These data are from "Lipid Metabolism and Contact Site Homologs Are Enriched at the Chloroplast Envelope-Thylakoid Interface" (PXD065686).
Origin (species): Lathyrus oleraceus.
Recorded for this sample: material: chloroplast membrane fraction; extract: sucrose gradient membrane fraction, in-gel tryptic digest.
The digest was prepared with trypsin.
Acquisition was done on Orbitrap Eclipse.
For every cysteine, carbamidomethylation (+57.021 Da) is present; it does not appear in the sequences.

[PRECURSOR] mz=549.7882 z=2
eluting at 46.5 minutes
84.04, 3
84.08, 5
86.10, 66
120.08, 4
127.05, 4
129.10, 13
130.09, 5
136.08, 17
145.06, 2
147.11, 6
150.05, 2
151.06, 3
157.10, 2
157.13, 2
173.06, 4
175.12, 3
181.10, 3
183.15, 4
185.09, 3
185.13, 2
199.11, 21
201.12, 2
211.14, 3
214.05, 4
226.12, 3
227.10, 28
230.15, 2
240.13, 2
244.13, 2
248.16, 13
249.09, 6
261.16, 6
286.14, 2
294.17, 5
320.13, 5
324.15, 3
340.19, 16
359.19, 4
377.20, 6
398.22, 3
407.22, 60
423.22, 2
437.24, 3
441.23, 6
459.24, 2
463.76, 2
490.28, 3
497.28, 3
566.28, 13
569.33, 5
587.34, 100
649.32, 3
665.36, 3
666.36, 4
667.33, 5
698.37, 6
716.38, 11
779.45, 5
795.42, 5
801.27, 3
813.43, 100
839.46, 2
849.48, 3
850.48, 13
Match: GDIPEPLETK
Confidence: firm
Other possibilities: none in contention
Modifications: none; Theoretical neutral mass: 1097.5605 Da; Measured neutral mass: 1097.562 Da; Residues the ladder does not order: G1-D2
Fragment assignments: y1 147.11; y2 248.16; y3 377.20; y4 490.28; y5 587.34; y5++ 294.17; y6 716.38; y7 813.43; y7++ 407.22; y8++ 463.76; b2 173.06; b3 286.14; y1-H2O 129.10; y1-NH3 130.09; y2-H2O 230.15; y3-H2O 359.19; y5-H2O 569.33; y6-H2O 698.37; y7-H2O 795.42; y7-H2O++ 398.22; a2 145.06; internal-IP-CO 183.15; internal-PE-CO 199.11; internal-IP 211.14; internal-PE 227.10; internal-PEP 324.15; internal-IPE 340.19; internal-IPEP 437.24; internal-PLET 441.23; internal-PEPLE 566.28; internal-PEPLET 667.33; immonium E-H2O 84.04; immonium K-NH3 84.08; immonium L/I 86.10